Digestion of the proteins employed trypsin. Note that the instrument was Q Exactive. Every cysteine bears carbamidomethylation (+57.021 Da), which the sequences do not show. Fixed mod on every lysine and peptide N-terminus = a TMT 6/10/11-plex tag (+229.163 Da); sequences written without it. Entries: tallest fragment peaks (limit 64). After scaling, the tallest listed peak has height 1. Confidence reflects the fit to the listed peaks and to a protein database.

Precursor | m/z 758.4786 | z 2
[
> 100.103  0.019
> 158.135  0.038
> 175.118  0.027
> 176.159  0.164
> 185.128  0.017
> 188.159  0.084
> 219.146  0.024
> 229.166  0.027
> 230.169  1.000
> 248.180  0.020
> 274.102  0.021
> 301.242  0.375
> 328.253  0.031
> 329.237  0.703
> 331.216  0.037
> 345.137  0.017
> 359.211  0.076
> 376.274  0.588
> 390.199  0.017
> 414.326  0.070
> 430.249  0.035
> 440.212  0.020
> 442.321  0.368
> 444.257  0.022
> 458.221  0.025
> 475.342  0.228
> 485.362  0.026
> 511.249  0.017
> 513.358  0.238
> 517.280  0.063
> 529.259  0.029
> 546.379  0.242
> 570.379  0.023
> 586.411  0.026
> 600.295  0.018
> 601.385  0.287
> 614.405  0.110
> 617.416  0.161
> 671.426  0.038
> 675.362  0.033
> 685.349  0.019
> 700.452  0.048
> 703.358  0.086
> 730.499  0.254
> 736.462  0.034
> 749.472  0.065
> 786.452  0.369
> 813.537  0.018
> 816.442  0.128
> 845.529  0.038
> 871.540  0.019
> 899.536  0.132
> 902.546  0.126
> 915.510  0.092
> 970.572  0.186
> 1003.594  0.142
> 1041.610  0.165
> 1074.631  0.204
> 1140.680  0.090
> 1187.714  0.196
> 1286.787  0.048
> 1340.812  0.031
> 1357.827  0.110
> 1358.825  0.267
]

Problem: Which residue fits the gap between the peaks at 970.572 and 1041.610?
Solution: The interval measures 71.038 and matches alanine (A), residue mass 71.037.

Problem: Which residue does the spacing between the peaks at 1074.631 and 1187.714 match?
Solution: Gap 113.083: leucine or isoleucine (L/I), residue mass 113.084.

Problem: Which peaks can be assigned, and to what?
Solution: y1+ 376.274 | y2+ 475.342 | y3+ 546.379 | y4+ 617.416 | y5+ 730.499 | y6+ 845.529 | y7+ 902.546 | y8+ 1003.594 | y9+ 1074.631 | y10+ 1187.714 | b1+ 329.237 | b2+ 442.321 | b3+ 513.358 | b4+ 614.405 | b5+ 671.426 | b6+ 786.452 | b7+ 899.536 | b8+ 970.572 | b9+ 1041.610 | b10+ 1140.680 | a1+ 301.242 | a2+ 414.326 | a3+ 485.362 | a4+ 586.411 | a7+ 871.540 | prec-H2O++ 749.472 | int IA 185.128 | int TGD 274.102 | int ATGD 345.137 | whole tag 230.169

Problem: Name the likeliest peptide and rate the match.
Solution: {"VIATGDLAAVK": "very high, 99%"}

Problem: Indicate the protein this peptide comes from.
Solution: non-specific serine/threonine protein kinase (NEMVEDRAFT_v1g158852, A7RHW1), residues 37 to 47.

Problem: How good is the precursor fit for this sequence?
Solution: The m/z should be 758.4792 in theory, so the error is -0.7 ppm.

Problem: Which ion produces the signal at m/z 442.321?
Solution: The ion observed at m/z 442.321 is b2+. It represents the first 2 residues (VI), charge 1+.

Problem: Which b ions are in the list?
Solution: b1, b2, b3, b4, b5, b6, b7, b8, b9 and b10.